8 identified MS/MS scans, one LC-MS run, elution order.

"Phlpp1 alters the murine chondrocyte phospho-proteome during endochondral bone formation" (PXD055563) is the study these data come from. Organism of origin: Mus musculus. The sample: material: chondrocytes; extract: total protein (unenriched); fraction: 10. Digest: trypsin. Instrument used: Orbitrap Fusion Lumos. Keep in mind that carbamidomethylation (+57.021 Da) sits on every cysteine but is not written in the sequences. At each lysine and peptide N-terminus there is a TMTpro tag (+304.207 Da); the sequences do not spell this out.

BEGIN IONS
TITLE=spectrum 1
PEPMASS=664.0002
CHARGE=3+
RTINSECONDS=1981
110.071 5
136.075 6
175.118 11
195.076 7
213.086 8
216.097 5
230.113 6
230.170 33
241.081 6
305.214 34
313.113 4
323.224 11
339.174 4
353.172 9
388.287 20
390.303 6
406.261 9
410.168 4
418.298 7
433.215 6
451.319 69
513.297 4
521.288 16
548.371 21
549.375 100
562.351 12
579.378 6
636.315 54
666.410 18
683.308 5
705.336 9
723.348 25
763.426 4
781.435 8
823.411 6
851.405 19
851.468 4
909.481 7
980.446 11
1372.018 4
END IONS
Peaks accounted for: 216.097 -> int. SQ, 230.113 -> int. TQ, 305.214 -> tag ion, 406.261 -> b1+, 451.319 -> y1+, 521.288 -> b2+, 562.351 -> y2-NH3+, 579.378 -> y2+, 636.315 -> b3+, 666.410 -> y3+, 705.336 -> b4-H2O+, 723.348 -> b4+, 763.426 -> y4-H2O+, 781.435 -> y4+, 823.411 -> a5+, 851.405 -> b5+, 980.446 -> b6+
Match: TDDSQETQDSQK
Estimated confidence: secure, 99%
Alternative assignments: none close

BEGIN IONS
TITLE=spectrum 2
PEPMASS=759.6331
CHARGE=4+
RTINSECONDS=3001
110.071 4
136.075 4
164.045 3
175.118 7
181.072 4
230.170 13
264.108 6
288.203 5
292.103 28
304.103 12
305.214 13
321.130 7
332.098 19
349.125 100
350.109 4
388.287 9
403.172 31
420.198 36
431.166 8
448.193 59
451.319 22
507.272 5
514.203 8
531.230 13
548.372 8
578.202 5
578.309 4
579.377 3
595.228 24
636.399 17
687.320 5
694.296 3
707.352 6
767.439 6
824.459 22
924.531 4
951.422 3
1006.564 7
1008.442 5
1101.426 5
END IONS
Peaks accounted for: 305.214 -> tag ion, 451.319 -> y1+, 507.272 -> b2+, 548.372 -> y2+, 578.309 -> b3+, 707.352 -> b4+, 951.422 -> b6+, 1008.442 -> b7+
Match: SDAEEDGVTGSQDEEDSKPK
Estimated confidence: probable, 90%
Alternative assignments: none close

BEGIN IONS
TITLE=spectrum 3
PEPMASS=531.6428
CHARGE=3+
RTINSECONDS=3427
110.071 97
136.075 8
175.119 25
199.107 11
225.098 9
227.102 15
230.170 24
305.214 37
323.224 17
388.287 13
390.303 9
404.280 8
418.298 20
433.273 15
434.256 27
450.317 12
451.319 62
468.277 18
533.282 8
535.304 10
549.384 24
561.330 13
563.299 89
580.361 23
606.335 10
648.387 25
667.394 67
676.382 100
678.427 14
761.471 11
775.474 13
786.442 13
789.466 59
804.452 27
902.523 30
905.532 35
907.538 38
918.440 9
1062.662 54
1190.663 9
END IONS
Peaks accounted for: 110.071 -> imm(H), 225.098 -> int. HS, 305.214 -> tag ion, 434.256 -> b1+, 451.319 -> y1+, 535.304 -> a2+, 563.299 -> b2+, 580.361 -> y2+, 648.387 -> a3+, 667.394 -> y3+, 676.382 -> b3+, 761.471 -> a4+, 786.442 -> y4-H2O+, 789.466 -> b4+, 804.452 -> y4+
Match: EELLHSEK
Estimated confidence: secure, 99%
Alternative assignments: none close

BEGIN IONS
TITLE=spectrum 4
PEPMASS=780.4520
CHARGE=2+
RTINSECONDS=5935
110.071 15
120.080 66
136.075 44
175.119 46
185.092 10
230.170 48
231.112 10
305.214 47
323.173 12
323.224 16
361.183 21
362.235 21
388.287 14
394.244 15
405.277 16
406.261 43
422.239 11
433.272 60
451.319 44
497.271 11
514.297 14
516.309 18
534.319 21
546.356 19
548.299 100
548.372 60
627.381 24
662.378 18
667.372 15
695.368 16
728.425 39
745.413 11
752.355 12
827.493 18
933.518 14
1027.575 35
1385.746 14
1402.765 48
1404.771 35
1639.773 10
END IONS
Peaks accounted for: 175.119 -> y1+, 305.214 -> tag ion, 497.271 -> y4-NH3+, 514.297 -> y4+, 627.381 -> y5+, 933.518 -> b6+, 1027.575 -> y9+
Match: IDASLEIPLER
Estimated confidence: probable, 90%
Alternative assignments: none close

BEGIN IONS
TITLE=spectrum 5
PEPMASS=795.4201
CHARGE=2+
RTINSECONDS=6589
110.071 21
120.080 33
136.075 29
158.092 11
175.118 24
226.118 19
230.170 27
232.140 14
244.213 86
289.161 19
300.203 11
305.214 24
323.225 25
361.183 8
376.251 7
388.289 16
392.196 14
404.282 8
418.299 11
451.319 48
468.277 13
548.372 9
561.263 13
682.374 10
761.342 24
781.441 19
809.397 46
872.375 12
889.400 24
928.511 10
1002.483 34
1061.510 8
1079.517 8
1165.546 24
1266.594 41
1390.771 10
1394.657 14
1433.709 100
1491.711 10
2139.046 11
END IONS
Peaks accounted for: 120.080 -> imm(F), 136.075 -> imm(Y), 158.092 -> y1-NH3+, 175.118 -> y1+, 289.161 -> y2+, 305.214 -> tag ion, 468.277 -> b1+, 781.441 -> b4+, 809.397 -> y6+, 928.511 -> b5+
Match: YVVDFLMENR
Estimated confidence: secure, 99%
Alternative assignments: none close

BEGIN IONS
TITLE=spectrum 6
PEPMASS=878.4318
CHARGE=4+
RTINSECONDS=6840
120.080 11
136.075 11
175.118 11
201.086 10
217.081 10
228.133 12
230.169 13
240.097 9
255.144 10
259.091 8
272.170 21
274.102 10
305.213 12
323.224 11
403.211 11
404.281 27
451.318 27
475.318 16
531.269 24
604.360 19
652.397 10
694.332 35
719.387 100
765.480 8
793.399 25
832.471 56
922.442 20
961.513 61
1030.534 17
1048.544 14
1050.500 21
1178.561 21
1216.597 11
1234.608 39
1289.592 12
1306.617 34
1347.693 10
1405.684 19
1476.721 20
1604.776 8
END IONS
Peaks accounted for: 136.075 -> imm(Y), 175.118 -> y1+, 201.086 -> int. AE, 217.081 -> int. ES, 228.133 -> int. VQ, 255.144 -> y2-NH3+, 259.091 -> int. EE, 272.170 -> y2+, 274.102 -> int. SEG, 305.213 -> tag ion, 403.211 -> y3+, 404.281 -> b1+, 475.318 -> b2+, 531.269 -> y5+, 604.360 -> b3+, 694.332 -> y6+, 719.387 -> b4+, 793.399 -> y7+, 832.471 -> b5+, 922.442 -> y8+, 961.513 -> b6+, 1030.534 -> b7-H2O+, 1048.544 -> b7+, 1050.500 -> y9+, 1178.561 -> y10+, 1216.597 -> b9-H2O+, 1234.608 -> b9+, 1289.592 -> y11-NH3+, 1306.617 -> y11+, 1347.693 -> b10+, 1405.684 -> y12+, 1476.721 -> y13+, 1604.776 -> y14+
Match: VAEDLESEGLMAEEVQAVQQQEVYGAMPR
Estimated confidence: secure, 99%
Alternative assignments: none close

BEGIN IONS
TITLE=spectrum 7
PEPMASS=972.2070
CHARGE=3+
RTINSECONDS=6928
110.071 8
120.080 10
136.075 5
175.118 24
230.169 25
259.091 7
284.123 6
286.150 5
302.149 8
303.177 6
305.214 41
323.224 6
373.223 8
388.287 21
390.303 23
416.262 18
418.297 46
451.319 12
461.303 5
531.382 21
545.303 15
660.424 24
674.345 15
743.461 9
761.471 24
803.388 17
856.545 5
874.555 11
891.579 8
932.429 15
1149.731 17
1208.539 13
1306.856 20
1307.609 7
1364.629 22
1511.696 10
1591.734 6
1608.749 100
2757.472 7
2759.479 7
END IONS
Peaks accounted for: 120.080 -> imm(F), 175.118 -> y1+, 259.091 -> int. EE, 286.150 -> y2-NH3+, 302.149 -> int. PFG, 303.177 -> y2+, 305.214 -> tag ion, 390.303 -> a1+, 416.262 -> y3+, 418.297 -> b1+, 531.382 -> b2+, 545.303 -> y4+, 660.424 -> b3+, 674.345 -> y5+, 743.461 -> b4-H2O+, 761.471 -> b4+, 803.388 -> y6+, 856.545 -> b5-H2O+, 874.555 -> b5+, 932.429 -> y7+, 1208.539 -> y9+, 1306.856 -> b6+, 1307.609 -> y10+, 1364.629 -> y11+, 1511.696 -> y12+, 1591.734 -> y13-NH3+, 1608.749 -> y13+
Match: LIETLKPFGVFEEEEELQR
Estimated confidence: secure, 99%
Alternative assignments: none close

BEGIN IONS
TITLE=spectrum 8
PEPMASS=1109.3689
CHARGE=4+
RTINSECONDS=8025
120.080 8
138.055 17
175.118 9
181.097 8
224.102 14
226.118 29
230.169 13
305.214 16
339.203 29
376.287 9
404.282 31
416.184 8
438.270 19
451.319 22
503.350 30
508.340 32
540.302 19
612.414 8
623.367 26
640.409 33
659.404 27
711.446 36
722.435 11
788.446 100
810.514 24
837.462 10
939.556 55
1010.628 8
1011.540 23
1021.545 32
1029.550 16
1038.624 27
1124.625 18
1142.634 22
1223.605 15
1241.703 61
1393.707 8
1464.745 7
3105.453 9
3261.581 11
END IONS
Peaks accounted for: 226.118 -> int. PQ, 305.214 -> tag ion, 339.203 -> int. PQI, 438.270 -> int. IVPQ, 451.319 -> y1+, 508.340 -> y2+, 540.302 -> int. PTILD, 623.367 -> y3+, 659.404 -> b4+, 722.435 -> y4+, 788.446 -> b5+, 837.462 -> y5+, 1011.540 -> b8-H2O+, 1021.545 -> y7+, 1029.550 -> b8+, 1124.625 -> b9-H2O+, 1142.634 -> b9+, 1223.605 -> y9+, 1241.703 -> b10+, 1393.707 -> y11+, 1464.745 -> y12+
Match: GPSIEPGSIVPQIVLNIDLAPTILDIAGLDSPSDVDGK
Estimated confidence: probable, 90%
Alternative assignments: none close